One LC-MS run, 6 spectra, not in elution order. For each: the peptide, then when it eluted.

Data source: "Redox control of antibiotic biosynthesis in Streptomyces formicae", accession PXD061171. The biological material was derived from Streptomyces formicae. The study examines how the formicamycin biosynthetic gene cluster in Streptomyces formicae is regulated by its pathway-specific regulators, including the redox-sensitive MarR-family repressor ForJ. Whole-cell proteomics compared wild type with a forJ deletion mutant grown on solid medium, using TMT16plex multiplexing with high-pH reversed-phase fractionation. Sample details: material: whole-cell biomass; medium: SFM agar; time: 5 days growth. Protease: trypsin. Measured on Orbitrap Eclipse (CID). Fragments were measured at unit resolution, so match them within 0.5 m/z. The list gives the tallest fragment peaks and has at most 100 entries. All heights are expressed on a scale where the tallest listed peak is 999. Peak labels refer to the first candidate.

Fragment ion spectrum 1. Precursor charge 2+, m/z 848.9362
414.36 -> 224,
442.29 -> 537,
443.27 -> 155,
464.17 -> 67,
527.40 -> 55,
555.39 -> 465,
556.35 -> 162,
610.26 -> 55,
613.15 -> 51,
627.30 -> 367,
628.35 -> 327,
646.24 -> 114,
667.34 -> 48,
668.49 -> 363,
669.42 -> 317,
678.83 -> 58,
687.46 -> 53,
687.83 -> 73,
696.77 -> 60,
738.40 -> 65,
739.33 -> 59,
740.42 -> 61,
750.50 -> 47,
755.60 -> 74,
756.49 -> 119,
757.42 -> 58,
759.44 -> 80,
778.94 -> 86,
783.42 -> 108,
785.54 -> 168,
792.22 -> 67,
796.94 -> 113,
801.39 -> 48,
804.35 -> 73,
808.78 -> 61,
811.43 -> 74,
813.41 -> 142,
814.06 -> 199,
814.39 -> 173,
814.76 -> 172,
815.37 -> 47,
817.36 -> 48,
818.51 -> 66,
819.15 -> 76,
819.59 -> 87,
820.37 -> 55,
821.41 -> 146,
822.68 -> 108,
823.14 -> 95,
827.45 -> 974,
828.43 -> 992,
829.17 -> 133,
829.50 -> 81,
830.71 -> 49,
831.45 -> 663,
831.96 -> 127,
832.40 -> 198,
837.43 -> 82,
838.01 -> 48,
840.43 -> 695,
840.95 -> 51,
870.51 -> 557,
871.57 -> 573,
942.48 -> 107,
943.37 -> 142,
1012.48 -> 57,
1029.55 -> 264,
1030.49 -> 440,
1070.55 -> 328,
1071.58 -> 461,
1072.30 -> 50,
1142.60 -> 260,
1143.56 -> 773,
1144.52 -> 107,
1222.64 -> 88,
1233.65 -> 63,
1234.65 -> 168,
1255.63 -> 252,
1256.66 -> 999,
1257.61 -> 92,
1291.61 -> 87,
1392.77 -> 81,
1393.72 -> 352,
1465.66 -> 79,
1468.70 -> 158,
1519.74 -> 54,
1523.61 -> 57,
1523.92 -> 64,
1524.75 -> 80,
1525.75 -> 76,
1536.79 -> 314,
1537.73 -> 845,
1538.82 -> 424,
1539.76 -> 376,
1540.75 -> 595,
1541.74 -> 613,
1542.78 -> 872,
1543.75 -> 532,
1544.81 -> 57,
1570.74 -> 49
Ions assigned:
464.17 → y4
627.30 → y5 +Y
756.49 → y6 +E
827.45 → y7 +A
942.48 → y8 +D
1029.55 → y9 +S
1142.60 → y10 +L
1255.63 → y11 +L
442.29 → b1 +[TMTpro]-H
555.39 → b2 +L
668.49 → b3 +L
755.60 → b4 +S
870.51 → b5 +D
1070.55 → b7 +AE
1233.65 → b8 +Y
610.26 → y5-NH3
1012.48 → y9-NH3
527.40 → a2
414.36 → a1 or y7(2+)
443.27 → b1 isotope
556.35 → b2 isotope
757.42 → y6 isotope
Possible peptides:
* [TMTpro]-HLLSDAEYGTMR 0.99
tR = 60.3 min

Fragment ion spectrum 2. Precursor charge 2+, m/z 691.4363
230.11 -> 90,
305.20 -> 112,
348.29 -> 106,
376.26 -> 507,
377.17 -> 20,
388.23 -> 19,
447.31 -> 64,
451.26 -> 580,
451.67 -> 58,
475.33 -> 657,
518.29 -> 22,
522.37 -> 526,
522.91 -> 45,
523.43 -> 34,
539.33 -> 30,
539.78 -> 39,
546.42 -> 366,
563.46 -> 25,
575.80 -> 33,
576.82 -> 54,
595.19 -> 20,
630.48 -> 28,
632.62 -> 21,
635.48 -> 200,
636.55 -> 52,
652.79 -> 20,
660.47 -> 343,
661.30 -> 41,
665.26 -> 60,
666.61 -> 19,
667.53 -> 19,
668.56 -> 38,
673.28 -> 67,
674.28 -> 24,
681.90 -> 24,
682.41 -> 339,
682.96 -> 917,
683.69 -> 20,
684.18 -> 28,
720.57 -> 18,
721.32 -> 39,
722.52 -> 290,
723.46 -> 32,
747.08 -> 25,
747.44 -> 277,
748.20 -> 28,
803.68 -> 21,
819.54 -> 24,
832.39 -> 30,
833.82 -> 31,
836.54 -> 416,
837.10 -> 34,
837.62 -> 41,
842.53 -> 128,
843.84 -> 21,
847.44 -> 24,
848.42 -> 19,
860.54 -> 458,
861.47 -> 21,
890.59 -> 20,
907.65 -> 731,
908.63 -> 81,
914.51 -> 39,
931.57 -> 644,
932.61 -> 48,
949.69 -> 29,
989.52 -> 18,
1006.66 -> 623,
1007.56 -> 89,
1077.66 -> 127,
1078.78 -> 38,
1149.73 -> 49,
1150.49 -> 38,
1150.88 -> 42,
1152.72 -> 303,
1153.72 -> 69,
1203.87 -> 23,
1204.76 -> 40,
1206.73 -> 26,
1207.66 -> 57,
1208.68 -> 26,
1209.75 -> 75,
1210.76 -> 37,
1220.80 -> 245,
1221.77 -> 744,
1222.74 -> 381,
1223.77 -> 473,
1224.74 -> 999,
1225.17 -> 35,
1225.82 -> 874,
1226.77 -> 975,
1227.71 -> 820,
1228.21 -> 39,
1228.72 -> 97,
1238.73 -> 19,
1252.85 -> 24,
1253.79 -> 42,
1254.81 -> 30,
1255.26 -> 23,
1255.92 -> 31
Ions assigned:
451.26 → y1 +K[TMTpro]
522.37 → y2 +A
635.48 → y3 +L
722.52 → y4 +S
836.54 → y5 +N
907.65 → y6 +A
1006.66 → y7 +V
376.26 → b1 +[TMTpro]-A
475.33 → b2 +V
546.42 → b3 +A
660.47 → b4 +N
747.44 → b5 +S
860.54 → b6 +L
931.57 → b7 +A
819.54 → y5-NH3
890.59 → y6-NH3
842.53 → b6-H2O
914.51 → b7-NH3
348.29 → a1
447.31 → a2
518.29 → a3
682.41 → prec-H2O(2+)
377.17 → b1 isotope
636.55 → y3 isotope
661.30 → b4 isotope
723.46 → y4 isotope
861.47 → b6 isotope
908.63 → y6 isotope
932.61 → b7 isotope
1007.56 → y7 isotope
Possible peptides:
* [TMTpro]-AVANSLAK[TMTpro] 0.99
tR = 56.7 min

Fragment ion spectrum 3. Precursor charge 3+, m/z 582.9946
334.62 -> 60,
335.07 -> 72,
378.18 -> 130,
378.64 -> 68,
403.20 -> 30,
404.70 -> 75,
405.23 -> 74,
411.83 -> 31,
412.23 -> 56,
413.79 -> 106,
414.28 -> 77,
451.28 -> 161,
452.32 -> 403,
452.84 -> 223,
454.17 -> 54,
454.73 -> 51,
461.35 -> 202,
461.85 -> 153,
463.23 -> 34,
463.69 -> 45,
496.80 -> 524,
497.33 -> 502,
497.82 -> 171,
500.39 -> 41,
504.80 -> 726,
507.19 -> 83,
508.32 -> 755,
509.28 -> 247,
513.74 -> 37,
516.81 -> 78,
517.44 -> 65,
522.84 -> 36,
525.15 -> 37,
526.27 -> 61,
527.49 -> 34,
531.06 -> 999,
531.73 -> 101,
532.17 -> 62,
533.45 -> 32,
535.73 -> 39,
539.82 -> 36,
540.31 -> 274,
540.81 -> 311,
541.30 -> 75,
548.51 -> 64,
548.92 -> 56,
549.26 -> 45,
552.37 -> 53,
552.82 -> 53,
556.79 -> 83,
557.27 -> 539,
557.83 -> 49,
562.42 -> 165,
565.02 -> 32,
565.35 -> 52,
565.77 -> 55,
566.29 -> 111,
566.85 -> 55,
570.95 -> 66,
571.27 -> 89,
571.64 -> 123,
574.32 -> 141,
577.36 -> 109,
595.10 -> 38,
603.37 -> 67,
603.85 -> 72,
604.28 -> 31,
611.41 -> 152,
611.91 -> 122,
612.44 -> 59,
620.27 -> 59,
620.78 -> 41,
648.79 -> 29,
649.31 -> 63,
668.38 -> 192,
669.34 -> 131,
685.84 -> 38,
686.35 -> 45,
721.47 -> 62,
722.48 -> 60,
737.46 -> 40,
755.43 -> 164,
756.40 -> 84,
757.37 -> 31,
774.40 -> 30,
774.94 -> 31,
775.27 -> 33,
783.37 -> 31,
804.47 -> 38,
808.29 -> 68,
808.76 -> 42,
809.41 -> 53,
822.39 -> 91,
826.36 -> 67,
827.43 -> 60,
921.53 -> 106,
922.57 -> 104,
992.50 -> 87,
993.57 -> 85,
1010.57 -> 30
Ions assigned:
451.28 → y1 +K[TMTpro]
508.32 → y2 +G
668.38 → y3 +C[Carbamidomethyl]
755.43 → y4 +S
378.18 → y4(2+)
826.36 → y5 +A
413.79 → y5(2+)
611.91 → y9(2+)
721.47 → b4
822.39 → b5 +T
921.53 → b6 +V
461.35 → b6(2+)
992.50 → b7 +A
496.80 → b7(2+)
540.31 → b8(2+) +S
507.19 → b2-H2O
452.32 → b6-H2O(2+)
577.36 → prec-H2O(3+)
509.28 → y2 isotope
756.40 → y4 isotope
Possible peptides:
* [TMTpro]-GYPVTVASC[Carbamidomethyl]GK[TMTpro] 0.99
tR = 60.4 min

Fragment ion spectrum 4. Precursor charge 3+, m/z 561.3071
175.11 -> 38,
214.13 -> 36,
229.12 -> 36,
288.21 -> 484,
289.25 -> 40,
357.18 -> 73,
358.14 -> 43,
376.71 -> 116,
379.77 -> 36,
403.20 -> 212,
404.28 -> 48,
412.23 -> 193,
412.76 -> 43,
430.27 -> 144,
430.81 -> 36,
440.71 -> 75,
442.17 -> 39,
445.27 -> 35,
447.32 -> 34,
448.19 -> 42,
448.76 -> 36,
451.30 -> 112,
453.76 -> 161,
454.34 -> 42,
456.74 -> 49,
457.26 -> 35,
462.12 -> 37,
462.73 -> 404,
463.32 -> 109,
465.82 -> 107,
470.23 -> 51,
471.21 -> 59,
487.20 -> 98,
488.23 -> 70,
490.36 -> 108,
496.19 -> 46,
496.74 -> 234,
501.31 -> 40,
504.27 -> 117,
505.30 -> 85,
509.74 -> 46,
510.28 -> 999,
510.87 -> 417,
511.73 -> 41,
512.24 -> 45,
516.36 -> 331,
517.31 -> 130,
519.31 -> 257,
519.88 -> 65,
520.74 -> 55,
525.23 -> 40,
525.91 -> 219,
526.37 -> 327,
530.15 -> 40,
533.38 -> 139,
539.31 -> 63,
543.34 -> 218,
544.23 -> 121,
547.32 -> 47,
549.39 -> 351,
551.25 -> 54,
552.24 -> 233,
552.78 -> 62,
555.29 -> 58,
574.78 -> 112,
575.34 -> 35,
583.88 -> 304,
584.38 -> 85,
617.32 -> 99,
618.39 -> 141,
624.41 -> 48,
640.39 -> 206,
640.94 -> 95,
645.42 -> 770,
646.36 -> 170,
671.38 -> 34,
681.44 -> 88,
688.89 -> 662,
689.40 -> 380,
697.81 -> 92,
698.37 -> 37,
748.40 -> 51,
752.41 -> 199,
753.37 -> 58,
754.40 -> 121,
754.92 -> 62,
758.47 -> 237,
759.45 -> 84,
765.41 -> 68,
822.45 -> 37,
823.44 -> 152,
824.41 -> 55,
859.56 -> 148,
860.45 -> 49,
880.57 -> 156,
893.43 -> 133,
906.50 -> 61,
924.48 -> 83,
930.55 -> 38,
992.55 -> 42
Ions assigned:
175.11 → y1 +R
288.21 → y2 +I
403.20 → y3 +D
516.36 → y4 +I
645.42 → y5 +E
758.47 → y6 +L
379.77 → y6(2+)
859.56 → y7 +T
430.27 → y7(2+)
930.55 → y8 +A
465.82 → y8(2+)
501.31 → y9(2+) +A
624.41 → b3 +[TMTpro]-FGD
681.44 → b4 +G
752.41 → b5 +A
823.44 → b6 +A
412.23 → b6(2+)
924.48 → b7 +T
462.73 → b7(2+)
519.31 → b8(2+) +L
583.88 → b9(2+) +E
640.39 → b10(2+) +I
697.81 → b11(2+) +D
754.40 → b12(2+) +I
906.50 → b7-H2O
453.76 → b7-H2O(2+)
510.28 → b8-H2O(2+)
574.78 → b9-H2O(2+)
688.89 → b11-H2O(2+)
404.28 → y3 isotope
517.31 → y4 isotope
646.36 → y5 isotope
753.37 → b5 isotope
759.45 → y6 isotope
824.41 → b6 isotope
860.45 → y7 isotope
Possible peptides:
* [TMTpro]-FGDGAATLEIDIR 0.99
tR = 83.3 min

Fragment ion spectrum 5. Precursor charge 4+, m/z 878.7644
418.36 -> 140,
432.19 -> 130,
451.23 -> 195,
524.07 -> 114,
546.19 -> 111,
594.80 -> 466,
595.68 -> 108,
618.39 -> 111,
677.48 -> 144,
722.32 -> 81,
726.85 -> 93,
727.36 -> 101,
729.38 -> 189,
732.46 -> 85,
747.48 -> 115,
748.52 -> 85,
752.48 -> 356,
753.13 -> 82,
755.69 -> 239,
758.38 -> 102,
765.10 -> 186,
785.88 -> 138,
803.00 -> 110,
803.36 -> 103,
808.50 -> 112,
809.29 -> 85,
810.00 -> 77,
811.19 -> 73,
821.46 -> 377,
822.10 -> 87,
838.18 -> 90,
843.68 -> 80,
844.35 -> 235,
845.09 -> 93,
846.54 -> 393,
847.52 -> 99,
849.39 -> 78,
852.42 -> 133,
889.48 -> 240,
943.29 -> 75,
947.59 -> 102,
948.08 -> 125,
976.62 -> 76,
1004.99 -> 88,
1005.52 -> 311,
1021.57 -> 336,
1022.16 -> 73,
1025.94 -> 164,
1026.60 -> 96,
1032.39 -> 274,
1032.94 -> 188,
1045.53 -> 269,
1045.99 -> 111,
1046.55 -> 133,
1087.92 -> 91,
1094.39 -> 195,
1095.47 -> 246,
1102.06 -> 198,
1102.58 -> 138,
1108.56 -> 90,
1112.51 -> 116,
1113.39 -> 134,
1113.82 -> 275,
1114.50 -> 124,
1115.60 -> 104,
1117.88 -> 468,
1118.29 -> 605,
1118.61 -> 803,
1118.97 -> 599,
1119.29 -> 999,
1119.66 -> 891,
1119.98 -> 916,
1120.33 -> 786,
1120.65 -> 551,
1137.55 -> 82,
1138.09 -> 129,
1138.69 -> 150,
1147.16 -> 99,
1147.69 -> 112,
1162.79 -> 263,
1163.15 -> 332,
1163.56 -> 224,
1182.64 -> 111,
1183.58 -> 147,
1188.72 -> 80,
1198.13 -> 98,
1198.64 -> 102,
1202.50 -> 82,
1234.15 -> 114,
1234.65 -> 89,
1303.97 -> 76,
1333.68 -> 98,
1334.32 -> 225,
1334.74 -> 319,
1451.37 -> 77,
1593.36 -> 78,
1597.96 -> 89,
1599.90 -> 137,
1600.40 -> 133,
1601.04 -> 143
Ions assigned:
451.23 → y1 +K[TMTpro]
524.07 → y3(2+) +YK[TMTpro]
1117.88 → y4 +A
1188.72 → y5 +A
594.80 → y5(2+)
1303.97 → y6 +D
752.48 → y8(2+) +SL
810.00 → y9(2+) +D
1147.16 → y12(2+) +ELK[TMTpro]
1333.68 → y15(2+) +PFE
418.36 → b1 +[TMTpro]-L
618.39 → b3 +TV
747.48 → b4 +E
846.54 → b5 +V
947.59 → b11(2+)
1005.52 → b12(2+) +D
1162.79 → b15(2+) +SLD
1198.13 → b16(2+) +A
1021.57 → b19(3+) +AYK[TMTpro]
729.38 → b4-H2O
722.32 → y11(3+) or b10-H2O(2+)
847.52 → b5 isotope
Possible peptides:
* [TMTpro]-LTVEVPFEELK[TMTpro]DSLDAAYK[TMTpro]K[TMTpro] 0.99
tR = 101.1 min

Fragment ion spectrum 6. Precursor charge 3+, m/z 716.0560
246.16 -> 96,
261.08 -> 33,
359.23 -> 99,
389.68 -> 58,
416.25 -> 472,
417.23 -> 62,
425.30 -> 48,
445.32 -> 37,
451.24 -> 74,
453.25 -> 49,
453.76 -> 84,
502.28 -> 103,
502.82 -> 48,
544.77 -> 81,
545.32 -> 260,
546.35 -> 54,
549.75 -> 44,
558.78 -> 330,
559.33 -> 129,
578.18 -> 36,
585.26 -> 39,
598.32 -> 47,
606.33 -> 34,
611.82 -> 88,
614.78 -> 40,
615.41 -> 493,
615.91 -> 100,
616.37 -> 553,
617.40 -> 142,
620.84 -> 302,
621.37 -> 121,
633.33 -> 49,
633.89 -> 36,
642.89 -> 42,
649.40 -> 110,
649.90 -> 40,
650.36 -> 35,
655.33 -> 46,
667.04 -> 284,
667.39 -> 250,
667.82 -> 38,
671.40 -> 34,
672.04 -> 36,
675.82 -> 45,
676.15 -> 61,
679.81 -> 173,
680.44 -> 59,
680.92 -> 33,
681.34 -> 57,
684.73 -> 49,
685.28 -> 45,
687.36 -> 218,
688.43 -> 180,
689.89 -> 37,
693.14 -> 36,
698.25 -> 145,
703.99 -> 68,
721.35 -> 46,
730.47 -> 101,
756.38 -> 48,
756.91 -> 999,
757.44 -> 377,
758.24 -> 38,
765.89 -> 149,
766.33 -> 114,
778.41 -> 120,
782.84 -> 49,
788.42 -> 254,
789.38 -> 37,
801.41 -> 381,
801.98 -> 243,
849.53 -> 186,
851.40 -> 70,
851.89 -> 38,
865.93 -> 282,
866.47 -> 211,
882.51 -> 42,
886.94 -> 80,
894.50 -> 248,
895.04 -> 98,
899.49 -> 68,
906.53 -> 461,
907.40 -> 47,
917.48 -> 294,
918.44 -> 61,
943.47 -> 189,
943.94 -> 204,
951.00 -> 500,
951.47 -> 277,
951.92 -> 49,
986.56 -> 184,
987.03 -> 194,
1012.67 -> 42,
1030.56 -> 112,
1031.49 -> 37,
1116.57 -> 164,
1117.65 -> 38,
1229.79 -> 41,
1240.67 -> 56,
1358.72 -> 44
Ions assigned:
246.16 → y2 +AR
359.23 → y3 +I
416.25 → y4 +G
545.32 → y5 +E
616.37 → y6 +A
687.36 → y7 +A
788.42 → y8 +T
917.48 → y9 +E
1030.56 → y10 +L
1240.67 → y12 +PI
620.84 → y12(2+)
778.41 → b4
849.53 → b5 +A
906.53 → b6 +G
502.28 → b7(2+) +P
1116.57 → b8 +I
558.78 → b8(2+)
1229.79 → b9 +L
615.41 → b9(2+)
1358.72 → b10 +E
679.81 → b10(2+)
730.47 → b11(2+) +T
765.89 → b12(2+) +A
801.41 → b13(2+) +A
865.93 → b14(2+) +E
894.50 → b15(2+) +G
951.00 → b16(2+) +I
986.56 → b17(2+) +A
598.32 → y6-H2O
899.49 → y9-H2O
611.82 → y12-H2O(2+)
756.91 → b12-H2O(2+)
649.40 → b3 or y13(2+)
417.23 → y4 isotope
546.35 → y5 isotope
617.40 → y6 isotope
789.38 → y8 isotope
907.40 → b6 isotope
918.44 → y9 isotope
1031.49 → y10 isotope
1117.65 → b8 isotope
Possible peptides:
* [TMTpro]-C[Carbamidomethyl]IAEAGPILETAAEGIAR 0.99
tR = 91.0 min